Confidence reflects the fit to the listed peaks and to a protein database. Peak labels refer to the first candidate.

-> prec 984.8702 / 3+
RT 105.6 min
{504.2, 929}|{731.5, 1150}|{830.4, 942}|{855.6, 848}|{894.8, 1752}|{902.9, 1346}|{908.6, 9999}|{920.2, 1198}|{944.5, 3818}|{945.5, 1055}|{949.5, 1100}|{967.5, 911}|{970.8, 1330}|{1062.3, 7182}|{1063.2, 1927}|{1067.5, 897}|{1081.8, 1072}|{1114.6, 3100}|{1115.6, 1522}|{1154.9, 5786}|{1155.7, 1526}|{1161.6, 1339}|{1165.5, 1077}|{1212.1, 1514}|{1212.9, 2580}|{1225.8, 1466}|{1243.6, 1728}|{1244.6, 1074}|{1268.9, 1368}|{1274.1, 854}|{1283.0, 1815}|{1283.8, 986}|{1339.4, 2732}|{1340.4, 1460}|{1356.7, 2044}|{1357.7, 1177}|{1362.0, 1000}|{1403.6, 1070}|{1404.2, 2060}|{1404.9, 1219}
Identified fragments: 504.2 y4; 731.5 y6 +VK; 944.5 y8 +NV; 1114.6 y10 +GL; 1243.6 y11 +E; 1356.7 y12 +I; 894.8 y16++; 1154.9 y21++; 1212.1 y22++ +D; 1268.9 y23++ +L; 1362.0 y24++ +W; 908.6 y24+++; 967.5 b8; 1165.5 b10 +VV; 920.2 b16++; 1161.6 b21++; 1283.0 b23++ +KD; 1339.4 b24++ +I; 1404.2 b25++ +E; 949.5 b8-H2O; 830.4 y7 or b7; 855.6 b15++ or b23+++; 1062.3 y19++ or b19++; 945.5 y8 isotope; 1115.6 y10 isotope; 1244.6 y11 isotope; 1357.7 y12 isotope
Proposed peptides:
  TEWLDGKHVVFGQVIEGLNVVKDIEK | 0.99
PTMs: none
Calculated mass: 2951.5757 Da
Precursor mass error: +4.4 ppm
Share of listed intensity explained: 77%
Bonds covered: 16 of 25
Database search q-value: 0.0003
Observed mass: 2951.589 Da

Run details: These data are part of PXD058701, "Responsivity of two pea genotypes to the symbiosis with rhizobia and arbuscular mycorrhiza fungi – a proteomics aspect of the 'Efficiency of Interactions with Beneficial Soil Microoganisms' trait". Origin (species): Lathyrus oleraceus. The study compares root proteome responses of a highly symbiotically responsive pea genotype (k-8274) and a low-responsive genotype (k-3358) grown in non-sterile soil. Plants were left uninoculated, given mineral nitrogen, inoculated with rhizobia, or co-inoculated with rhizobia and arbuscular mycorrhizal fungi, and roots were harvested after four weeks. This deposit holds only a subset of runs (control and rhizobia plus AMF). Protein digestion was performed with trypsin. MS/MS on LTQ Orbitrap, fragmentation by CID. MS2 resolution: low (0.5 m/z tolerance).